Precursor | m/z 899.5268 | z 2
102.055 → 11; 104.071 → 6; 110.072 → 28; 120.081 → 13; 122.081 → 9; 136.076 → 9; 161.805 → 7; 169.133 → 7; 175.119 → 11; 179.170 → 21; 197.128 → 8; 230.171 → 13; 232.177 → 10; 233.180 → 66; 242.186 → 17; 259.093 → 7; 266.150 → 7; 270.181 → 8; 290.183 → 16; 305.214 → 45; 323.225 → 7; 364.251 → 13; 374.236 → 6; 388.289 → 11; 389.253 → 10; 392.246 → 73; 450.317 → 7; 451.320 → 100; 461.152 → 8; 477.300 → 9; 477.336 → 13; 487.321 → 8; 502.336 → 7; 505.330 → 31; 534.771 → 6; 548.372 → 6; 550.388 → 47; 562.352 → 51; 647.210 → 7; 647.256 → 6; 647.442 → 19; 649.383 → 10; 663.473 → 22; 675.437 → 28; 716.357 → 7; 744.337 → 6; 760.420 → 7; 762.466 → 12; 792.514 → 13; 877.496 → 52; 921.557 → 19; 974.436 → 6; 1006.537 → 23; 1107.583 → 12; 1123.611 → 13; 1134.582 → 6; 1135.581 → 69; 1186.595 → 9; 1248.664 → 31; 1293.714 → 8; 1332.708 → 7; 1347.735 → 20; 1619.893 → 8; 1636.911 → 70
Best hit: [TMTpro]-SLGLSDEEIVK[TMTpro]
Confidence in the match: 0.99
Elemental formula: C67[13C]14H138N14[15N]4O26 | Calculated monoisotopic mass: 1797.0381 Da | Cleavages seen: 10 of 10 | Organism: Homo sapiens | Precursor neutral mass: 1797.039 Da | Residues the ladder does not order: none
Fragment ions: y1+ = 451.320 | b1+ = 392.246 | b8+ = 1135.581 | b6+ = 877.496 | b3+ = 562.352 | y2+ = 550.388 | tag ion = 305.214 | b2+ = 505.330 | b9+ = 1248.664 | b4+ = 675.437 | b7+ = 1006.537 | y3+ = 663.473 | b10+ = 1347.735 | y5+ = 921.557 | a4+ = 647.442 | a2+ = 477.336 | y4+ = 792.514 | y7+ = 1123.611 | a1+ = 364.251 | b5+ = 762.466 | a8+ = 1107.583 | E immonium = 102.055 | y9+ = 1293.714 | SDEE internal = 461.152 | b2-H2O+ = 487.321 | EE internal = 259.093

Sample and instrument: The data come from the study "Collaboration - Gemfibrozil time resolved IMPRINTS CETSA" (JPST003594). Sample from Homo sapiens. Conditions of this sample: strain: PC3; fraction: 8. Digestion enzyme: trypsin. Spectra were recorded on Q Exactive using HCD fragmentation.